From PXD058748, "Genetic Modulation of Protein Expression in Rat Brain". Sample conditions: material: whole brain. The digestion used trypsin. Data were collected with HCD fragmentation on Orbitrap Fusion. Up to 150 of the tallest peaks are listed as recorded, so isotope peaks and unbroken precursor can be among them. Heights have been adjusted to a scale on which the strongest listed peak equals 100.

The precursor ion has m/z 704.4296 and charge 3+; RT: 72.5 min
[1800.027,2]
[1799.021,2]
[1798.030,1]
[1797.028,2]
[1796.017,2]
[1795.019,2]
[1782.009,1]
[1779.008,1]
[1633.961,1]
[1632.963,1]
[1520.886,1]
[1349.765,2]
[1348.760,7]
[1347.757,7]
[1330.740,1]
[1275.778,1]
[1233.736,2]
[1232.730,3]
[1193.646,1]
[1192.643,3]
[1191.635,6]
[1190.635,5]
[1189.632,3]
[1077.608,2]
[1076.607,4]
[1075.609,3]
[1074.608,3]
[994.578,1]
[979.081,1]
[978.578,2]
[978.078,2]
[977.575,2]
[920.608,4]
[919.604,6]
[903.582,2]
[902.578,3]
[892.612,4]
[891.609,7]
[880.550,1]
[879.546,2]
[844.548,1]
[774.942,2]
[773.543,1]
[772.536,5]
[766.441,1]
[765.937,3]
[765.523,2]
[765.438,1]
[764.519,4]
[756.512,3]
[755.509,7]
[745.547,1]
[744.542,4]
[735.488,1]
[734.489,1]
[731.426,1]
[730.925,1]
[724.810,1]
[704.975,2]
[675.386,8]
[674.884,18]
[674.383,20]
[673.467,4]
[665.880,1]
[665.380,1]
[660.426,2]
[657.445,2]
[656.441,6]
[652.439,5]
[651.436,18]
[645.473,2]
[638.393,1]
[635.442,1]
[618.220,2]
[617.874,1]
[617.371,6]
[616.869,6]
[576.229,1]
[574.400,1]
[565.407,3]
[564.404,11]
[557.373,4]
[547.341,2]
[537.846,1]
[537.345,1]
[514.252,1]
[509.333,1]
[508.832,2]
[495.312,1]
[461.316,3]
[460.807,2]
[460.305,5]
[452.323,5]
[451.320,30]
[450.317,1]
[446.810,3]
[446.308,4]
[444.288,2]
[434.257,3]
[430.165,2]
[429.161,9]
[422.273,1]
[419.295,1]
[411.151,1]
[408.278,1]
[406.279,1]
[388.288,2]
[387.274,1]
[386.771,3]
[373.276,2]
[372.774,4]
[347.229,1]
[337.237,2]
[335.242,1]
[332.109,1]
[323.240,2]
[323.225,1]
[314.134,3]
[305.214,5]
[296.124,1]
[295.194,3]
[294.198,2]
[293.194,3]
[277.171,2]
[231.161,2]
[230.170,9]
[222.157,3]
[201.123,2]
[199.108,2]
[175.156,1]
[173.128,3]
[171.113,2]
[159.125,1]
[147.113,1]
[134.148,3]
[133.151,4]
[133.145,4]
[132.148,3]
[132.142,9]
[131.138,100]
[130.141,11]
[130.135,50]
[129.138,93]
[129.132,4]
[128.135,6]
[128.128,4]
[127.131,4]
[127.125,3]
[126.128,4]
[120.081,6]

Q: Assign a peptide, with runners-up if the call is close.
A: (tmtpro)-RLVVFPTDDISLK(tmtpro)
Confidence: 99%

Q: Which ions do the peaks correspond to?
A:
  131.138 tag reporter
  129.138 tag reporter
  130.135 tag reporter
  451.320 y1
  674.383 b9++
  674.884 b9++ isotope
  651.436 y3
  564.404 y2
  130.141 tag reporter
  132.142 tag reporter
  429.161 int PTDD
  675.386 b9++ 2nd isotope
  1347.757 b9
  1348.760 b9 isotope
  755.509 b4-NH3
  891.609 a5
  616.869 b8++
  919.604 b5
  656.441 b3-NH3
  120.081 imm F
  617.371 b8++ isotope
  128.135 tag reporter
  652.439 y3 isotope
  305.214 intact tag
  452.323 y1 isotope
  460.305 b5++
  772.536 b4
  557.373 b2-NH3
  744.542 a4
  126.128 tag reporter
  764.519 y4
  127.131 tag reporter
  892.612 a5 isotope
  133.151 tag reporter
  133.145 tag reporter
  129.132 tag reporter
  128.128 tag reporter
  920.608 b5 isotope
  673.467 b3
  127.125 tag reporter
  173.128 int IS-CO
  132.148 tag reporter
  1232.730 b8
  461.316 b1
  902.578 b5-NH3
  565.407 y2 isotope
  386.771 b4++
  134.148 tag reporter
  314.134 int PTD
  756.512 b4-NH3 isotope
  1349.765 b9 2nd isotope
  460.807 b5++ isotope
  1233.736 b8 isotope
  657.445 b3-NH3 isotope
  879.546 y5
  430.165 int PTDD isotope
  903.582 b5-NH3 isotope
  337.237 b3++
  199.108 int PT
  508.832 b6++
  645.473 a3
  765.523 y4 isotope
  231.161 b1++
  171.113 int PT-CO
  201.123 int IS
  880.550 y5 isotope
  509.333 b6++ isotope
  296.124 int PTD-H2O
  773.543 b4 isotope
  731.426 b10++ isotope
  730.925 b10++
  1633.961 y12-H2O isotope
  1632.963 y12-H2O
  665.880 b9-H2O++ isotope
  332.109 int TDD
  745.547 a4 isotope
  665.380 b9-H2O++
  994.578 y6
  387.274 b4++ isotope
  617.874 b8++ 2nd isotope
  574.400 b2
  765.438 b11-H2O++
  1330.740 b9-NH3

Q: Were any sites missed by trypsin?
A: Uncut after R1; total 1.

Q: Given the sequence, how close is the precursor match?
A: m/z (calc) = 704.4289; error = +1.1 ppm.

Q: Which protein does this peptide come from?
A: Neural cell adhesion molecule L1 (L1cam, Q05695), residues 44 to 56.